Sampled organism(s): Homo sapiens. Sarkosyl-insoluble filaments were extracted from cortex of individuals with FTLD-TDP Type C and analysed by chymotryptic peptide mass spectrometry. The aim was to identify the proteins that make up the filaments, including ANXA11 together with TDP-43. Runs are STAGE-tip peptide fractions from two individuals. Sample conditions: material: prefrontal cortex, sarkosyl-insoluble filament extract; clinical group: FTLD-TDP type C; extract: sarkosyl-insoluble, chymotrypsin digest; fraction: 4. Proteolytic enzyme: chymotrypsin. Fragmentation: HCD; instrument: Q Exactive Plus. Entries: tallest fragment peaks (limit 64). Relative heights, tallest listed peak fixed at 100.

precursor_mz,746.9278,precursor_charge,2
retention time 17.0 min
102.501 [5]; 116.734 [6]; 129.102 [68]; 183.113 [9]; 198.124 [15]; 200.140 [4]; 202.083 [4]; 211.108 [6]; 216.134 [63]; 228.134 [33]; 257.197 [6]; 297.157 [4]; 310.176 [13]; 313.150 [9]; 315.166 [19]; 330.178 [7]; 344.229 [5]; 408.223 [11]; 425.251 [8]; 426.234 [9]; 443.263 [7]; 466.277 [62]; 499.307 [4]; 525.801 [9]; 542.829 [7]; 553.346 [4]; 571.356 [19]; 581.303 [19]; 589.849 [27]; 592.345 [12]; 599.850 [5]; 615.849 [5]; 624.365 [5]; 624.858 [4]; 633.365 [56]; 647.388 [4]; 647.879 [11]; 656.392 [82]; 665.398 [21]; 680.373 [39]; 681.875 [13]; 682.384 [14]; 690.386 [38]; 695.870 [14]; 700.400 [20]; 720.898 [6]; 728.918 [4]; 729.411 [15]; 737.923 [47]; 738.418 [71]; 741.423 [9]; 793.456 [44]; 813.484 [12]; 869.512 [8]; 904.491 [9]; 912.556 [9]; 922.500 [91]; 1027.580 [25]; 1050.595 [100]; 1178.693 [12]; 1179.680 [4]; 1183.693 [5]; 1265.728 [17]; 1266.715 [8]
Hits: {"LNSKKEIVDRKY": 0.99}
Modifications: none
Chemical formula: C66H113N19O20
Calculated monoisotopic mass: 1491.8409 Da
Precursor mass error: +0.1 ppm
Explained intensity: 83%
Cleavages seen: 11 of 11
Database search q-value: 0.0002
Protein's organism: Homo sapiens
Neutral mass: 1491.841 Da
Fragment matches: 198.12 [internal-SK-H2O], 200.14 [a2], 202.08 [internal-NS], 211.11 [b2-NH3], 216.13 [internal-SK], 228.13 [b2], 257.20 [internal-KK], 297.16 [b3-H2O], 310.18 [y2], 315.17 [b3], 330.18 [internal-NSK], 344.23 [internal-SKK], 425.25 [b4-H2O], 426.23 [b4-NH3], 443.26 [b4], 466.28 [y3], 525.80 [y8++], 553.35 [b5-H2O], 571.36 [b5], 581.30 [y4], 589.85 [y9++], 592.35 [b10++], 624.37 [y10-H2O++], 624.86 [y10-NH3++], 633.37 [y10++], 647.39 [b11-H2O++], 647.88 [b11-NH3++], 656.39 [b11++], 680.37 [y5], 681.88 [y11-NH3++], 682.38 [b6-H2O], 690.39 [y11++], 700.40 [b6], 737.92 [parent-H2O++], 738.42 [parent-NH3++], 793.46 [y6], 813.48 [b7], 904.49 [y7-H2O], 912.56 [b8], 922.50 [y7], 1027.58 [b9], 1050.60 [y8], 1178.69 [y9], 1265.73 [y10]